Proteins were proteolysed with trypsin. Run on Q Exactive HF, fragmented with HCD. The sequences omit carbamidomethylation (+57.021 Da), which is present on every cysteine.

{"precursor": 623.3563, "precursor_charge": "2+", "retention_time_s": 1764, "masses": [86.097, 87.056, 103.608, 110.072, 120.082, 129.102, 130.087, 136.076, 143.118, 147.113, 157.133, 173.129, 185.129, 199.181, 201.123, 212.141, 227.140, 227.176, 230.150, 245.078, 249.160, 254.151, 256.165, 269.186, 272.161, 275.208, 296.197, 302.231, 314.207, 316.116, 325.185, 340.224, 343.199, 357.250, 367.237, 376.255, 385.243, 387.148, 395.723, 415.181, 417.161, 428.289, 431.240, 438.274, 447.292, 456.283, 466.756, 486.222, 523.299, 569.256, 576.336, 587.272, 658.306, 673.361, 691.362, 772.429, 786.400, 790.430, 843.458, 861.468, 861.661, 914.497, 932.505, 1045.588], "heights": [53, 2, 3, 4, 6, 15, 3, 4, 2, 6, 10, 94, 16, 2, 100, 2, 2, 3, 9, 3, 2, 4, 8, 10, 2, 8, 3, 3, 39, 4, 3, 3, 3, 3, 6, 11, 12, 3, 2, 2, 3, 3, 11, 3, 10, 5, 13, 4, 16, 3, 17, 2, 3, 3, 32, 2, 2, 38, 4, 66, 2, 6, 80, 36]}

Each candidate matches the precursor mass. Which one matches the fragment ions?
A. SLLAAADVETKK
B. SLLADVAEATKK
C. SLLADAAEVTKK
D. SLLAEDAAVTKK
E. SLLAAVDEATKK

Choose E, SLLAAVDEATKK. Count of matched b and y ions: 15 for A, 14 for B, 12 for C, 12 for D and 18 for E.

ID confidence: firm, 99%
What each peak is: 86.097 L/I immonium; 129.102 y1-18; 130.087 y1-17; 147.113 y1; 157.133 int LA-28; 173.129 a2; 185.129 int LA; 199.181 int LL-28; 201.123 b2; 212.141 int TK-18; 227.176 int LL; 230.150 int TK; 245.078 int DE; 256.165 int LAA; 275.208 y2; 296.197 b3-18; 314.207 b3; 316.116 int DEA; 357.250 a4; 367.237 b4-18; 376.255 y3; 385.243 b4; 395.723 y7^2; 415.181 int AVDE; 417.161 int DEAT; 428.289 a5; 431.240 y8^2; 438.274 b5-18; 447.292 y4; 456.283 b5; 466.756 y9^2; 523.299 y10^2; 576.336 y5; 691.362 y6; 790.430 y7; 843.458 y8-18; 861.468 y8; 914.497 y9-18; 932.505 y9; 1045.588 y10